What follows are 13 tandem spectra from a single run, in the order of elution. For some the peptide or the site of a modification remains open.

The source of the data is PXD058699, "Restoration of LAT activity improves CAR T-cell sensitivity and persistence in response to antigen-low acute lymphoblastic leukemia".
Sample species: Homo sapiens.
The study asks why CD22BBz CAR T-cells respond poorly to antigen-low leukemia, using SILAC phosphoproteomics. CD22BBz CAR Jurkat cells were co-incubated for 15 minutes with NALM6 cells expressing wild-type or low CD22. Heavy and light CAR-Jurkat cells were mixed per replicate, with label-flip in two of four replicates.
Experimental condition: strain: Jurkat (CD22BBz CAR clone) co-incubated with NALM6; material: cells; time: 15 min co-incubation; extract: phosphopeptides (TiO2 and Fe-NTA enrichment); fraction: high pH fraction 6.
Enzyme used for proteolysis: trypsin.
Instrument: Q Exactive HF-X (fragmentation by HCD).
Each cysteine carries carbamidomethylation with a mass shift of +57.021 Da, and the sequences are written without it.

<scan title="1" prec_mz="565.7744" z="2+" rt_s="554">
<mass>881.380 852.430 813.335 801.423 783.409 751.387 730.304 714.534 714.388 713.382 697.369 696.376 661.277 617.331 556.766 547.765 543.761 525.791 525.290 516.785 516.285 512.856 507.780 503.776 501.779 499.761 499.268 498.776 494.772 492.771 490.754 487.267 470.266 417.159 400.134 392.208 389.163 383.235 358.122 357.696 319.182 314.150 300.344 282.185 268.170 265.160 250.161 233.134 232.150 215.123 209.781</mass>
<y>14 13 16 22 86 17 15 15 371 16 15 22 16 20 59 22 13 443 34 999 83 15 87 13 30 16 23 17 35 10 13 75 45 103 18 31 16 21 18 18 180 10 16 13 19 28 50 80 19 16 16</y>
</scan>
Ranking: {"SR(+6.02)S(+79.97)PFSTTR(+6.02)": "99%"}
Bond coverage: 6 of 8
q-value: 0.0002
Protein match: E3 ubiquitin-protein ligase Praja-1 (PJA1, Q8NG27)
Location: 68-76
Protein's organism: Homo sapiens
Ion assignments: b2-H2O (232.150), b2-NH3 (233.134), b2 (250.161), y2-NH3 (265.160), y2 (282.185), b3-H3PO4 (319.182), y6²⁺ (357.696), y3 (383.235), a3 (389.163), y7-H3PO4²⁺ (392.208), b3-NH3 (400.134), b3 (417.159), y4 (470.266), precursor-H3PO4²⁺ (516.785), precursor-H2O²⁺ (556.766), y5 (617.331), b5 (661.277), y6-H2O (696.376), y6-NH3 (697.369), y6 (714.388), b6-H2O (730.304), b7-H3PO4 (751.387), y7-H3PO4 (783.409), b8-H3PO4 (852.430), y7 (881.380)

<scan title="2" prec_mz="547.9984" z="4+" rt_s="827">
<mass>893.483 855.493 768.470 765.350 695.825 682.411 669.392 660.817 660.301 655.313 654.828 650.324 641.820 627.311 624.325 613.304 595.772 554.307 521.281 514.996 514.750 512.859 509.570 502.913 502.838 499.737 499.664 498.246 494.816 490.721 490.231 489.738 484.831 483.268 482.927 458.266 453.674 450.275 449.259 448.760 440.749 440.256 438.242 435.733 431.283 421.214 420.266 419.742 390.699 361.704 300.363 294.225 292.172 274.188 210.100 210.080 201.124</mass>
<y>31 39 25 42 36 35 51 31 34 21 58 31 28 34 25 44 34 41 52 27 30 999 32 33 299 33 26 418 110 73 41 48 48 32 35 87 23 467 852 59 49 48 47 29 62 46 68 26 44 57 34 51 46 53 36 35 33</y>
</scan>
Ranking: {"R(+6.02)EEQTDTS(+79.97)DGESVTHHIR(+6.02)": "75%", "R(+6.02)EEQTDT(+79.97)SDGESVTHHIR(+6.02)": "10%"}
Protein match: Guanine nucleotide-binding protein-like 1 (GNL1, P36915)
Location: 44-61
Protein's organism: Homo sapiens
Ion assignments (top candidate): b2 (292.172), y2 (294.225), y7-NH3²⁺ (419.742), b3 (421.214), y3 (431.283), y9²⁺ (521.281), y11-H3PO4²⁺ (613.304), b5 (650.324), y5 (669.392), b6 (765.350), y7 (855.493)

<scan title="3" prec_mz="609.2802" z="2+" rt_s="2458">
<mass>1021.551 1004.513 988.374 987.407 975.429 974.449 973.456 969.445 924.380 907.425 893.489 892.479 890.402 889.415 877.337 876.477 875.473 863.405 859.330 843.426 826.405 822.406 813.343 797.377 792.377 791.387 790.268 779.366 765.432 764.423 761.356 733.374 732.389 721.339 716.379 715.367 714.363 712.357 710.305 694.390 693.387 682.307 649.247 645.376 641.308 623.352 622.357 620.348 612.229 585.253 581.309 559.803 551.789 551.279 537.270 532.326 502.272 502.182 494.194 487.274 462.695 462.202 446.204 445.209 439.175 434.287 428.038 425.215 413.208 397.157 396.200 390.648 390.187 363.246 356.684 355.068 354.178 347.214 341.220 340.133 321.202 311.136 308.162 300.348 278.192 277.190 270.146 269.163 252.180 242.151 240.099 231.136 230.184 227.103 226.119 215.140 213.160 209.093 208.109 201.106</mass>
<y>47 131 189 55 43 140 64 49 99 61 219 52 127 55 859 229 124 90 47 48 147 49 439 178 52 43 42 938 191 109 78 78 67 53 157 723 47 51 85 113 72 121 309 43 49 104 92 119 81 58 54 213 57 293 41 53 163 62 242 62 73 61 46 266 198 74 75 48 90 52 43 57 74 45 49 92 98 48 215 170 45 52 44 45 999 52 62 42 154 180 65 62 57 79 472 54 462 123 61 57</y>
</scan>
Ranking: {"VIQPMGM(+15.99)S(+79.97)PR(+6.02)": "98%"}
Bond coverage: 5 of 9
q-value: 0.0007
Protein match: Chaperone Ric-8A (RIC8A, Q9NPQ8)
Location: 495-504
Protein's organism: Homo sapiens
Ion assignments: b2 (213.160), y2 (278.192), b3 (341.220), y3-H3PO4 (347.214), y7-H3PO4²⁺ (390.187), y6²⁺ (390.648), y7²⁺ (439.175), y8-H2O²⁺ (494.194), y5-CH4SO (585.253), y5 (649.247), y6-H3PO4 (682.307), y7-H3PO4 (779.366), y7-CH4SO (813.343), y7-H2O (859.330), y7 (877.337), y8-H3PO4 (907.425), y8-NH3 (988.374)

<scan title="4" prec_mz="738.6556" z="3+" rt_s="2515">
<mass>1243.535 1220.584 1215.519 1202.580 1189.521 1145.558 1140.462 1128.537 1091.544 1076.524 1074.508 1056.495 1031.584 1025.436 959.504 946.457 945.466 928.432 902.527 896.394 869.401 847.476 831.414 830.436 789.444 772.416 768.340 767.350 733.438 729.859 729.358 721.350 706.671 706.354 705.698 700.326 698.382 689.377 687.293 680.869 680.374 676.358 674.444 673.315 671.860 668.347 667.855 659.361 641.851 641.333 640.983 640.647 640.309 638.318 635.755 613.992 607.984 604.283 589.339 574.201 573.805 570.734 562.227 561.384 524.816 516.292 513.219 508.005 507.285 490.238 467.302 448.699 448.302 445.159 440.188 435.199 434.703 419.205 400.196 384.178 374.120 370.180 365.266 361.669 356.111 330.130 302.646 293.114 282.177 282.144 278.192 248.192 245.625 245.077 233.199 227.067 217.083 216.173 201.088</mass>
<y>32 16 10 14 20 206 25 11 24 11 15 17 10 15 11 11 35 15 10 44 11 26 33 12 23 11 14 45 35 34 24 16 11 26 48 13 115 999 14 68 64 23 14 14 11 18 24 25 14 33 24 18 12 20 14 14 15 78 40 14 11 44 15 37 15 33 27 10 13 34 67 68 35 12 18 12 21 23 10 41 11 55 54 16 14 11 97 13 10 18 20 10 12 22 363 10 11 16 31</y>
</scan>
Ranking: {"CPLYMQSMEEQLDITGS(+79.97)K(+4.03)": "15%", "CPLYMQSMEEQLDIT(+79.97)GSK(+4.03)": "15%"}
Ion assignments (top candidate): y7-H2O²⁺ (400.196), y6-NH3 (687.293), y8-H3PO4 (847.476), y8-NH3 (928.432), y8 (945.466), y9-H2O (1056.495), y9 (1074.508), b9 (1140.462)

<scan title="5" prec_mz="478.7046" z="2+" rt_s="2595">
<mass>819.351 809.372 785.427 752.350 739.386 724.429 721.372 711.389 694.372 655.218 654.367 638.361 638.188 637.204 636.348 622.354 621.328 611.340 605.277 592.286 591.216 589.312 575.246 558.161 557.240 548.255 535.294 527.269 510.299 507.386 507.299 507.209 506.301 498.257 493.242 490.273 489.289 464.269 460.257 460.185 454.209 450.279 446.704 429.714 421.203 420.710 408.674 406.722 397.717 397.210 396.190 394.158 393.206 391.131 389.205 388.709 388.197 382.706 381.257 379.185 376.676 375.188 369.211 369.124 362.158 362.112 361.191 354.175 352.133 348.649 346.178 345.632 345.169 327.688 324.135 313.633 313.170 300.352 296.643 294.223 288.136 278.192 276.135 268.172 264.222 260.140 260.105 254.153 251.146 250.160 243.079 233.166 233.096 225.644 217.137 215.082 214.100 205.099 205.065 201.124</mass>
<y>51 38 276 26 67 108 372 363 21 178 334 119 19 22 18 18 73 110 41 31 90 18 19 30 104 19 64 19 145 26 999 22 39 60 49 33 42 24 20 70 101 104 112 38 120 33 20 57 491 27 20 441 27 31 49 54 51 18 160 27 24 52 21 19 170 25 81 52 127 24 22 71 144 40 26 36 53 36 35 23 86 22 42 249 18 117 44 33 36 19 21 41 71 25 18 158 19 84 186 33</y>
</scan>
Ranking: {"M(+15.99)GFGS(+79.97)ISR(+6.02)": "99%"}
Bond coverage: 6 of 7
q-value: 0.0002
Protein match: Kazrin (KAZN, Q674X7)
Location: 383-390
Protein's organism: Homo sapiens
Ion assignments: b2 (205.065), y4-H3PO4²⁺ (225.644), y2-H2O (250.160), y2-NH3 (251.146), y5-H3PO4²⁺ (254.153), y2 (268.172), b3-CH4SO (288.136), a3 (324.135), y6-H3PO4²⁺ (327.688), b3 (352.133), y6²⁺ (376.676), y3 (381.257), precursor-H3PO4²⁺ (429.714), precursor-CH4SO²⁺ (446.704), y4-H3PO4 (450.279), y5-H3PO4 (507.299), y4 (548.255), y5 (605.277), y6-H3PO4 (654.367), y7-H3PO4 (711.389), y6 (752.350), y7 (809.372)

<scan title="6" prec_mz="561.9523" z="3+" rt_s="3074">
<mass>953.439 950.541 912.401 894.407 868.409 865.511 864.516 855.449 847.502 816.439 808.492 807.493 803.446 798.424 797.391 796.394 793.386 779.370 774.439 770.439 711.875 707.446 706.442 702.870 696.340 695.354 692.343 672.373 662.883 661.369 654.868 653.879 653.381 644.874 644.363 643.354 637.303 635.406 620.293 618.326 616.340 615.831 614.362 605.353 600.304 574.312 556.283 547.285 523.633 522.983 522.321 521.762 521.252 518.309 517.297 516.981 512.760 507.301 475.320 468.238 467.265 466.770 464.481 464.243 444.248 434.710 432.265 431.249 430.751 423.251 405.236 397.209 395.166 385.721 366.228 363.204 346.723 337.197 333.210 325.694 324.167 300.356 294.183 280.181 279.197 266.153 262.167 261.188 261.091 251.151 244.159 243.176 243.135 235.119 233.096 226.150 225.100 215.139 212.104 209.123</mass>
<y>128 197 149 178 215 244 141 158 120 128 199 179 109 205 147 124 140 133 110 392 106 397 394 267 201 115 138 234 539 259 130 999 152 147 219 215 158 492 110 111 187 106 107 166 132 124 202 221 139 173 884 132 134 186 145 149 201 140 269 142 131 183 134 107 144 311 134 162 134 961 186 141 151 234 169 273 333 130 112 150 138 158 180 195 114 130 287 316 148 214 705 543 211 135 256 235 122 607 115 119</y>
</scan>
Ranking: {"ELLHSVHPES(+79.97)PNLK(+4.03)": "75%"}
Ion assignments: a2 (215.139), b2 (243.135), y6-H3PO4²⁺ (337.197), y7-H3PO4²⁺ (385.721), y7²⁺ (434.710), y4 (475.320), b9-H2O²⁺ (512.760), precursor-NH3³⁺ (556.283), y11-H3PO4²⁺ (615.831), b6-H2O (661.369), y12-H3PO4²⁺ (672.373), y7-H3PO4 (770.439), b7-H2O (798.424), b7 (816.439), y7 (868.409)

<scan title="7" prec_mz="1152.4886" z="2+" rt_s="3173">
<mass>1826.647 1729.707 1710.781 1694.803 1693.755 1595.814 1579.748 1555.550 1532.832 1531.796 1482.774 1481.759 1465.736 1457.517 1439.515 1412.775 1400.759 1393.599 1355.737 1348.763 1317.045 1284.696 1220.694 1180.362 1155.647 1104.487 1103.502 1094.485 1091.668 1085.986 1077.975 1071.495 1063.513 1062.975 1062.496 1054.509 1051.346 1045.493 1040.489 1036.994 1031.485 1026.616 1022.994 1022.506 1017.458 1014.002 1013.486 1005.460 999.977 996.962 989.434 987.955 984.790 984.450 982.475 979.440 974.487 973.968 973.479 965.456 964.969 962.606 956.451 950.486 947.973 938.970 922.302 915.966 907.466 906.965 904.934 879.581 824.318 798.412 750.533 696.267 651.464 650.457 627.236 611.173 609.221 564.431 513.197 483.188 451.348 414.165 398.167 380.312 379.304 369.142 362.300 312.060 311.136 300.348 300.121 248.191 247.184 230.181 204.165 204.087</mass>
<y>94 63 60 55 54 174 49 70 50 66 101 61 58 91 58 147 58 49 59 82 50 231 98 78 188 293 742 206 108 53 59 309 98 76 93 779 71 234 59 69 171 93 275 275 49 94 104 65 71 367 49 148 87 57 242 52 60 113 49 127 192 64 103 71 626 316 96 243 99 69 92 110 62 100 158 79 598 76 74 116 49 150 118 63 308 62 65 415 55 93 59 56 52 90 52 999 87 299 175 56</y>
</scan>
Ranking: {"SGS(+79.97)PSDNS(+79.97)GAEEM(+15.99)EVSLAK(+4.03)PK(+4.03)": "85%", "S(+79.97)GSPSDNS(+79.97)GAEEM(+15.99)EVSLAK(+4.03)PK(+4.03)": "10%"}
Bond coverage: 15 of 20
Protein match: RAC-alpha serine/threonine-protein kinase (AKT1, P31749)
Location: 122-142
Protein's organism: Homo sapiens
Ion assignments (top candidate): AK(+4.03) internal (204.165), y2-H2O (230.181), y2 (248.191), PSD internal (300.121), b4-H3PO4 (311.136), b3 (312.060), y3-H2O (362.300), y3 (380.312), b5-H3PO4 (398.167), PSDN internal (414.165), y4 (451.348), b6-H3PO4 (513.197), y5 (564.431), b6 (611.173), b7-H3PO4 (627.236), y6 (651.464), y7 (750.533), y15-H3PO4²⁺ (798.412), y8 (879.581), b10-H3PO4 (922.302), y18-H3PO4²⁺ (947.973), y18-H2O²⁺ (987.955), y18²⁺ (996.962), y9 (1026.616), y19-H3PO4²⁺ (1031.485), b11-H3PO4 (1051.346), precursor-H3PO4²⁺ (1103.502), y10 (1155.647), y11-CH4SO (1220.694), y11 (1284.696), y13-CH4SO (1348.763), y12 (1355.737), y13 (1412.775), y14-H3PO4 (1481.759), y14-H3PO4 iso1 (1482.774), b15-H3PO4 (1555.550), y14 (1579.748), y15-H3PO4 (1595.814)

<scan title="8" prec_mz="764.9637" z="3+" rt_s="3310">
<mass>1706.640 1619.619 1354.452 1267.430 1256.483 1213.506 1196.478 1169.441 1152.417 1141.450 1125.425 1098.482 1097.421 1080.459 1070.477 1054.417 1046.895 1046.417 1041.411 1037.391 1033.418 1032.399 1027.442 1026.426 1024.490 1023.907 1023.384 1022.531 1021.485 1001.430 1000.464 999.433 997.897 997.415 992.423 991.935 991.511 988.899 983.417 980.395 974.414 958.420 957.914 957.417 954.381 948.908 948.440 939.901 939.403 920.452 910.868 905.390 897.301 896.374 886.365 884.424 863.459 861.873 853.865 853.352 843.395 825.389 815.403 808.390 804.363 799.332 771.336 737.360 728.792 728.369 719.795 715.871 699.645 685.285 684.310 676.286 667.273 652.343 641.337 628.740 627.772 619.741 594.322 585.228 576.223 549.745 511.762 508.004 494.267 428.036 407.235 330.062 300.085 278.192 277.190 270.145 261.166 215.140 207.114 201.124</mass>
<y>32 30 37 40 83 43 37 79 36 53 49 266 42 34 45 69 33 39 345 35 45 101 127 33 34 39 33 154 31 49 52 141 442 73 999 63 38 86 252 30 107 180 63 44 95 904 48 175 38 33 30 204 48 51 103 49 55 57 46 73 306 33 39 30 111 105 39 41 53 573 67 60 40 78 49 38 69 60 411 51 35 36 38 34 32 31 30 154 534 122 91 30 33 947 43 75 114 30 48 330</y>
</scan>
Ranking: {"LSSSDR(+6.02)YS(+79.97)DAS(+79.97)DDSFSEPR(+6.02)": "99%"}
Bond coverage: 12 of 18
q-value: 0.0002
Protein match: CTP synthase 2 (CTPS2, Q9NRF8)
Location: 561-579
Protein's organism: Homo sapiens
Ion assignments: b2 (201.124), y2-NH3 (261.166), b3-H2O (270.145), y2 (278.192), y3 (407.235), y4 (494.267), y10-H3PO4²⁺ (549.745), b10-NH3²⁺ (576.223), y5 (641.337), b6 (652.343), y6 (728.369), b7 (815.403), y7-H2O (825.389), y7 (843.395), y14-H3PO4²⁺ (853.352), b8-H3PO4 (884.424), y15-H3PO4²⁺ (910.868), y16-H3PO4²⁺ (954.381), y8 (958.420), y17-H3PO4²⁺ (997.897), y9-H3PO4 (1027.442), y18-H3PO4²⁺ (1041.411), y17²⁺ (1046.895), b10-H3PO4 (1070.477), b9 (1097.421), y10-H3PO4 (1098.482), y9 (1125.425), y11-H3PO4 (1213.506)

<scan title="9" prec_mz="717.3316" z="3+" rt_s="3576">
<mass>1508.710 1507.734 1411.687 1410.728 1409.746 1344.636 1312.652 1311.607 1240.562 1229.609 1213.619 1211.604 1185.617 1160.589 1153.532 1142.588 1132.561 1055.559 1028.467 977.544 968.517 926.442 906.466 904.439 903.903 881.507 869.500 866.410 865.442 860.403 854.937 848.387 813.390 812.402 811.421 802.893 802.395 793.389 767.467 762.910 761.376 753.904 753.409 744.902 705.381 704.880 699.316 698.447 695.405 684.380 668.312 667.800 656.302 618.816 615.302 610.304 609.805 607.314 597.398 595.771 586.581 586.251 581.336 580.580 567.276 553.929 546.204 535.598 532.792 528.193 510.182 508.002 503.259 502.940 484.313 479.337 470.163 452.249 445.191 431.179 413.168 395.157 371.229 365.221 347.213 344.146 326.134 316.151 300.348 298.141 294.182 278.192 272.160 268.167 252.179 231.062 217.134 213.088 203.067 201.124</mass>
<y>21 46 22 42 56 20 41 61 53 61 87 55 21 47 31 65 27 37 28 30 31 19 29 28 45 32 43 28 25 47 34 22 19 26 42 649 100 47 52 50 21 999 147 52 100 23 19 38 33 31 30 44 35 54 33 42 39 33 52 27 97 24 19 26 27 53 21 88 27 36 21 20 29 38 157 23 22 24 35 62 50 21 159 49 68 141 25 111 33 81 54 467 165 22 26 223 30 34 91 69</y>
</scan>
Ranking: {"DDLSDPPVASSCISEK(+4.03)S(+79.97)PR(+6.02)": "98%"}
Bond coverage: 12 of 18
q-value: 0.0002
Protein match: Spindle and kinetochore-associated protein 3 (SKA3, Q8IX90)
Location: 136-154
Protein's organism: Homo sapiens
Ion assignments: LS internal (201.124), a2 (203.067), DP internal (213.088), b2 (231.062), PVA internal (268.167), y2 (278.192), PPV internal (294.182), a3 (316.151), b3-H2O (326.134), b3 (344.146), y3-H3PO4 (347.213), PPVA internal (365.221), b4-H2O (413.168), b4 (431.179), y3 (445.191), PPVAS internal (452.249), y4-H3PO4 (479.337), b5-H2O (528.193), b5 (546.204), y11-H3PO4²⁺ (607.314), y11²⁺ (656.302), y6-H3PO4 (695.405), y13-H3PO4²⁺ (705.381), y14-H3PO4²⁺ (753.904), y6 (793.389), y14²⁺ (802.893), y15-H3PO4²⁺ (811.421), y16-H3PO4²⁺ (854.937), y15²⁺ (860.403), y7 (906.466), y8-H3PO4 (968.517), y9-H3PO4 (1055.559), y10-H3PO4 (1142.588), y9 (1153.532), y11-H3PO4 (1213.619), y10 (1240.562), y11 (1311.607), y13-H3PO4 (1409.746), y13 (1507.734)

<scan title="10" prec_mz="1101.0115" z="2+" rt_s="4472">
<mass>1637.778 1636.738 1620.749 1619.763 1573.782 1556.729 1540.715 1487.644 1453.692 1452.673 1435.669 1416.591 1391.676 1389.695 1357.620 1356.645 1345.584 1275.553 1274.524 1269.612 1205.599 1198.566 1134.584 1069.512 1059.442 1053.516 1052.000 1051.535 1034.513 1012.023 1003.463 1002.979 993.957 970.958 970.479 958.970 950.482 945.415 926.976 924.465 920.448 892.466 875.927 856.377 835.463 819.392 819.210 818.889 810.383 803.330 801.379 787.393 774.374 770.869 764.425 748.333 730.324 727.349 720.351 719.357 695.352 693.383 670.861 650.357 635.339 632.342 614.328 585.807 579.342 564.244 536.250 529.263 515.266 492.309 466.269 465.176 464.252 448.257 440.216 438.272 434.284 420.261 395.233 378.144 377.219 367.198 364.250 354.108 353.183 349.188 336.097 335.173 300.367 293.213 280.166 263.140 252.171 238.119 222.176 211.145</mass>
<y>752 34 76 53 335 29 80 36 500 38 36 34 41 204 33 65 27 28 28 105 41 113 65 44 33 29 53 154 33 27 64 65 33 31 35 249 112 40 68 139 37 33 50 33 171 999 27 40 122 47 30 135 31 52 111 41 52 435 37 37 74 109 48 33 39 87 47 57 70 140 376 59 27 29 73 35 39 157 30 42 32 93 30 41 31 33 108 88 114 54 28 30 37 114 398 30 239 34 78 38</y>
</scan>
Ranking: {"VSS(+79.97)PLPSPSAM(+15.99)TDAANSQAAAK(+4.03)": "98%"}
Bond coverage: 18 of 21
Protein match: Transcriptional repressor p66-beta (GATAD2B, Q8WXI9)
Location: 332-353
Protein's organism: Homo sapiens
Ion assignments: PL internal (211.145), y2 (222.176), y3 (293.213), b3-H2O (336.097), b4-H3PO4 (353.183), b3 (354.108), y4 (364.250), S(+79.97)PL internal (378.144), PLPS internal (395.233), PSPSA internal (440.216), SS(+79.97)PL internal (465.176), b5-H3PO4 (466.269), y5 (492.309), a5 (536.250), b5 (564.244), y6 (579.342), b7-H3PO4 (650.357), y7 (693.383), y15-CH4SO²⁺ (695.352), y15²⁺ (727.349), b7-H2O (730.324), b7 (748.333), y8 (764.425), y16²⁺ (770.869), y17-CH4SO²⁺ (787.393), y17-H2O²⁺ (810.383), y17²⁺ (819.392), y9 (835.463), y18²⁺ (875.927), y19-CH4SO²⁺ (892.466), y19²⁺ (924.465), y10 (950.482), y20-H3PO4²⁺ (958.970), b10 (1003.463), y11-NH3 (1034.513), y11 (1051.535), y12 (1198.566), y13 (1269.612), y14 (1356.645), y15-CH4SO (1389.695), y15-H2O (1435.669), y15 (1453.692), y16 (1540.715), y17-CH4SO (1573.782), y17-H2O (1619.763), y17-NH3 (1620.749), y17 (1637.778)

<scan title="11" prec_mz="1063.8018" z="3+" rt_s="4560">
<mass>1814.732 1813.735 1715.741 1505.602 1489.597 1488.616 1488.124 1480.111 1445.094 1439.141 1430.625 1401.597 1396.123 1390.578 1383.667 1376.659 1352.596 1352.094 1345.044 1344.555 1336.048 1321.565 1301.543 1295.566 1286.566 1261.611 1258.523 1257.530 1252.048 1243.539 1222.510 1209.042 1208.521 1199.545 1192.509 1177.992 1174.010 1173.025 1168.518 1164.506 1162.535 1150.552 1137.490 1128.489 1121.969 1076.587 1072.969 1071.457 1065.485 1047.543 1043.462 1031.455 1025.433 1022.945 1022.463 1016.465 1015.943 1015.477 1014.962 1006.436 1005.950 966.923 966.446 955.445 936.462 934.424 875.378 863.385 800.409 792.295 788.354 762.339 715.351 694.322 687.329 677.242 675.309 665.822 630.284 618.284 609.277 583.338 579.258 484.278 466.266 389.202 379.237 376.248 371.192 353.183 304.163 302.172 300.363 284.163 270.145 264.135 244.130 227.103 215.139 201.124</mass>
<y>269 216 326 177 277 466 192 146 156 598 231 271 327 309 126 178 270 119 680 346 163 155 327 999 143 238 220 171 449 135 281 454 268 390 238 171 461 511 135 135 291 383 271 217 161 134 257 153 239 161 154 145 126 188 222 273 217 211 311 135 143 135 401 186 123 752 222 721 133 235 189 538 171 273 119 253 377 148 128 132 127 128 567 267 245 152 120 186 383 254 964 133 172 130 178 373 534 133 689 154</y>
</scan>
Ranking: {"TLSSLSSAAETGRDPLDS(+79.97)EEEATSGAQDER": "98%"}
Bond coverage: 15 of 29
Protein match: Cilia- and flagella-associated protein 410 (CFAP410, O43822)
Location: 160-189
Protein's organism: Homo sapiens
Ion assignments: LS internal (201.124), b2 (215.139), b3-H2O (284.163), b3 (302.172), y2 (304.163), b4-H2O (371.192), b4 (389.202), b5-H2O (484.278), y5 (618.284), y6 (675.309), y7 (762.339), b9-H2O (800.409), y8 (863.385), y9 (934.424), b20-H3PO4²⁺ (1014.962), y19-H3PO4²⁺ (1022.463), y20-H3PO4²⁺ (1072.969), y20²⁺ (1121.969), b21²⁺ (1128.489), y21-H3PO4²⁺ (1137.490), y22-H3PO4²⁺ (1173.025), y11 (1192.509), y23-H3PO4²⁺ (1208.521), b24-H3PO4²⁺ (1209.042), y24-H3PO4²⁺ (1252.048), y23²⁺ (1257.530), b25²⁺ (1286.566), y25-H3PO4²⁺ (1295.566), y12 (1321.565), y25-NH3²⁺ (1336.048), y25²⁺ (1344.555), y26-H3PO4²⁺ (1352.094), y26-H3PO4²⁺ iso1 (1352.596), b14 (1376.659), y13-H3PO4 (1390.578), y28-H3PO4²⁺ (1439.141), y28²⁺ (1488.124), y28²⁺ iso1 (1488.616), y14-H3PO4 (1505.602), y16-H3PO4 (1715.741), y16 (1813.735), y16 iso1 (1814.732)

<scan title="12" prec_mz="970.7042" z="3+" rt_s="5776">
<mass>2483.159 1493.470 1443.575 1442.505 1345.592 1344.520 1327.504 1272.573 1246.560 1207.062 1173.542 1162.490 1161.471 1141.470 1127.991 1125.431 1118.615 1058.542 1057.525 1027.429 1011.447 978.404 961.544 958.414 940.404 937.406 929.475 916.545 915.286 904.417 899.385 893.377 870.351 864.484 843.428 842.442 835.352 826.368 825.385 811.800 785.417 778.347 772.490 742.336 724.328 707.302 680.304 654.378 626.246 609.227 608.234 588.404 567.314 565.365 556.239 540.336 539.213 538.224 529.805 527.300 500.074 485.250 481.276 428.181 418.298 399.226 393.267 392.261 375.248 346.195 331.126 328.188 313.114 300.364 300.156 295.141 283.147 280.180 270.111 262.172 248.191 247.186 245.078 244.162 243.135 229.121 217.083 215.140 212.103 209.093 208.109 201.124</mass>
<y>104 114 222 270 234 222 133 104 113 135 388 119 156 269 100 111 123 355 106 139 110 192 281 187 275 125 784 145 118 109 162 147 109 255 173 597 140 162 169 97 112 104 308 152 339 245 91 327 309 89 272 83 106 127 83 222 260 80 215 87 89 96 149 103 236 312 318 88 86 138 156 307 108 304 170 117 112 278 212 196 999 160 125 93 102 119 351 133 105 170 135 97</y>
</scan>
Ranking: {"QPSENSVTDS(+79.97)NS(+79.97)DSEDESGMNFLEK(+4.03)": "35%", "QPSENSVTDSNS(+79.97)DS(+79.97)EDESGMNFLEK(+4.03)": "35%", "QPSENSVTDS(+79.97)NSDS(+79.97)EDESGMNFLEK(+4.03)": "20%"}
Protein match: Cell division cycle-associated protein 7 (CDCA7, Q9BWT1)
Location: 93-117
Protein's organism: Homo sapiens
Ion assignments (top candidate): b2-H2O (208.109), b2-NH3 (209.093), y2-H2O (262.172), y2 (280.180), b3-H2O (295.141), SEN-H2O internal (313.114), SEN internal (331.126), y3 (393.267), PSEN internal (428.181), b5-H2O (538.224), b5-NH3 (539.213), y4 (540.336), b5 (556.239), b6-NH3 (626.246), y5 (654.378), b7-H2O (724.328), b7 (742.336), y6 (785.417), b8-H2O (825.385), b8-NH3 (826.368), y7 (842.442), y8 (929.475), b9-H2O (940.404), b9 (958.414), b10-H3PO4 (1027.429), b11-H3PO4 (1141.470), y10 (1173.542)

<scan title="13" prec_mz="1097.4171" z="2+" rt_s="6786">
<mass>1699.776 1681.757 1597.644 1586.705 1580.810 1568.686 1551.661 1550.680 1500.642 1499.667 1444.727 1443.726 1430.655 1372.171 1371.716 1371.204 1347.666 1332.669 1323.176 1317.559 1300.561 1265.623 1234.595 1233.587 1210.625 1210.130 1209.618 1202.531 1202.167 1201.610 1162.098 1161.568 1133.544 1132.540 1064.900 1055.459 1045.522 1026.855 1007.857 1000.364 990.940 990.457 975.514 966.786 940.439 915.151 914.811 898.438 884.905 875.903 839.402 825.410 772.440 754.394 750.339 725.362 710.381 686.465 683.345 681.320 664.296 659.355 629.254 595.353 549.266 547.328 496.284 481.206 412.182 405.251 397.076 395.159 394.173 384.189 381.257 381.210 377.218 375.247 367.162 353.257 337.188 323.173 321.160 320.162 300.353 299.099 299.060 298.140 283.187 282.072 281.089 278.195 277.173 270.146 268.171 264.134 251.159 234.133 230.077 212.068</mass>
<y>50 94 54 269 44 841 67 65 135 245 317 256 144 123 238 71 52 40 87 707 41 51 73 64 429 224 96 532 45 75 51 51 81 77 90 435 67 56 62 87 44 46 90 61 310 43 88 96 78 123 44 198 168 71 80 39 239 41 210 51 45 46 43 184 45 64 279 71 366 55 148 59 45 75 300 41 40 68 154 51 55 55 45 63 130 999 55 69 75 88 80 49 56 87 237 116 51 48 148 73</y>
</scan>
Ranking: {"NDS(+79.97)LSS(+79.97)LDFDDDDVDLSR(+6.02)": "55%", "NDS(+79.97)LS(+79.97)SLDFDDDDVDLSR(+6.02)": "45%"}
Protein match: Adenomatous polyposis coli protein (APC, P25054)
Location: 1859-1876
Protein's organism: Homo sapiens
Ion assignments (top candidate): b2-H2O (212.068), b2 (230.077), y2 (268.171), S(+79.97)L internal (281.089), b3-H3PO4 (299.099), y3 (381.257), b3 (397.076), b4-H3PO4 (412.182), LSS(+79.97)L internal (481.206), y4 (496.284), y5 (595.353), y6 (710.381), y13-H3PO4²⁺ (750.339), y7 (825.410), y8 (940.439), y9 (1055.459), y10 (1202.531), y11 (1317.559), y12 (1430.655), y13-H3PO4 (1499.667), y14-H3PO4 (1586.705), y13 (1597.644), y15-H3PO4 (1699.776)